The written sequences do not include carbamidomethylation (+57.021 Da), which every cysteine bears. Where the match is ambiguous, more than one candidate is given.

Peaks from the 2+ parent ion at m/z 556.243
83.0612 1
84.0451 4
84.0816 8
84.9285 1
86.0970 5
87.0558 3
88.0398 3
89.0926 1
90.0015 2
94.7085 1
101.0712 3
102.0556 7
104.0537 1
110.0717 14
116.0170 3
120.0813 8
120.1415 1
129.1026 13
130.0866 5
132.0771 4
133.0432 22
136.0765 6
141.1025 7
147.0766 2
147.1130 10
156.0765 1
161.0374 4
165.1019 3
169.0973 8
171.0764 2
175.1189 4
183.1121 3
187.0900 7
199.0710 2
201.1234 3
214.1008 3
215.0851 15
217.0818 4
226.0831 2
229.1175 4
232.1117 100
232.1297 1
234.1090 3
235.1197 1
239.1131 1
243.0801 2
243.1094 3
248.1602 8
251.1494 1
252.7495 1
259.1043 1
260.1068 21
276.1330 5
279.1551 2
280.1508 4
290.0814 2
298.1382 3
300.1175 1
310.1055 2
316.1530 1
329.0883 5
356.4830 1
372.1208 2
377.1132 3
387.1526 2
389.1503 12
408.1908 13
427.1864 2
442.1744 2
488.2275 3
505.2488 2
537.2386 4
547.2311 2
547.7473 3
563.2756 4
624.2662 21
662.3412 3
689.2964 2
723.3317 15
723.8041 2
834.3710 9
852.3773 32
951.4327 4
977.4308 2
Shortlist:
1. CVEVSECTK: almost certain
Mods: only the fixed ones
Chemical formula: C43H74N12O18S2
Calculated monoisotopic mass: 1110.4685 Da
Fragment ions: {"imm(E-H2O)": 84.0451, "imm(K-NH3)": 84.0816, "imm(E)": 102.0556, "y1-H2O": 129.1026, "y1-NH3": 130.0866, "a1": 133.0432, "y1": 147.1130, "internal SE-H2O": 199.0710, "internal VE-CO": 201.1234, "internal SE": 217.0818, "internal VE": 229.1175, "a2": 232.1117, "y2": 248.1602, "b2": 260.1068, "internal EC": 290.0814, "internal EVS-H2O": 298.1382, "internal EVS": 316.1530, "internal SEC": 377.1132, "b3": 389.1503, "y3": 408.1908, "y4": 537.2386, "parent-H2O++": 547.2311, "y5": 624.2662, "y6": 723.3317, "y7-H2O": 834.3710, "y7": 852.3773}

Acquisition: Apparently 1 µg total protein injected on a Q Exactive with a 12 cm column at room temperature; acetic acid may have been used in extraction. Enzyme: trypsin. Peptide fragmentation: HCD.